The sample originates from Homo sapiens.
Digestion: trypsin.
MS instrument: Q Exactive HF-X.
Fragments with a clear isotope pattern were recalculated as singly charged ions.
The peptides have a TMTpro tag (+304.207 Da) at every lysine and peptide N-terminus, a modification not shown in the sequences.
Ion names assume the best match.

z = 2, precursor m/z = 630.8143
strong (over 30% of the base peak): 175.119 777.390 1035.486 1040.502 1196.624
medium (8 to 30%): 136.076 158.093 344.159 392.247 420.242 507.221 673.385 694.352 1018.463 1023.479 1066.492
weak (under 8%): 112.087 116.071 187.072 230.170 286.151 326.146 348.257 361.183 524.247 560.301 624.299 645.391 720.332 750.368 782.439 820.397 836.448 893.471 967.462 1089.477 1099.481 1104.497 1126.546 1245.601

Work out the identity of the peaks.
imm(R-NH3) at 112.087 | imm(Y) at 136.076 | y1-NH3 at 158.093 | y1 at 175.119 | y2-H2O at 286.151 | y3-NH3 at 344.159 | y3 at 361.183 | a1 at 392.247 | b1 at 420.242 | y4-NH3 at 507.221 | y4 at 524.247 | b3-CH4SO at 560.301 | b3 at 624.299 | b4-CH4SO at 673.385 | y6 at 694.352 | y7-CH4SO at 777.390 | b5-CH4SO at 836.448 | b6-CH4SO at 893.471

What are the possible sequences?
#1 N(+0.98)M(+15.99)GLYGER, probability 99%

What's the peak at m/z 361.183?
Ion y3 is the peak at m/z 361.183: the last 3 residues (GER), charge 1+.